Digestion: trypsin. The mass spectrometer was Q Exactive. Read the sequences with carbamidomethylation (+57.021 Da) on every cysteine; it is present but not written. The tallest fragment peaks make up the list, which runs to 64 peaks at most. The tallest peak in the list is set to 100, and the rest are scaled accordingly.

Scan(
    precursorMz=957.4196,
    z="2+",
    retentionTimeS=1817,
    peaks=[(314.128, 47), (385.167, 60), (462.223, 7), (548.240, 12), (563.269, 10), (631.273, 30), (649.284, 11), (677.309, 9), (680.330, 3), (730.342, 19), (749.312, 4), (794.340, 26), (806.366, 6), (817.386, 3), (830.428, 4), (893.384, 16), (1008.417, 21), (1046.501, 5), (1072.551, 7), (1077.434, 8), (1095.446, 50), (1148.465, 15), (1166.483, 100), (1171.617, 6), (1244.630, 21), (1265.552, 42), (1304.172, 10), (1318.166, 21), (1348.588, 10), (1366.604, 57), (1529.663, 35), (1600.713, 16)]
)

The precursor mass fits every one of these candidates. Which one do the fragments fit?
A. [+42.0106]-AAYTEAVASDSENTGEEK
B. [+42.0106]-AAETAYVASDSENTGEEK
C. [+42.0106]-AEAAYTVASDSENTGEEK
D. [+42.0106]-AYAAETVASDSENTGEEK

C; [+42.0106]-AEAAYTVASDSENTGEEK. Counting the matched b and y ions gives 10 for A, 11 for B, 15 for C and 12 for D.

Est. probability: 99%
Fragment ions:
b4	385.167
y4	462.223
b5	548.240
y5	563.269
b6-H2O	631.273
b6	649.284
y6	677.309
b7-H2O	730.342
y7	806.366
y8	893.384
y9	1008.417
y10-H2O	1077.434
y10	1095.446
y11-H2O	1148.465
y11	1166.483
y12	1265.552
y13-H2O	1348.588
y13	1366.604
y14	1529.663
y15	1600.713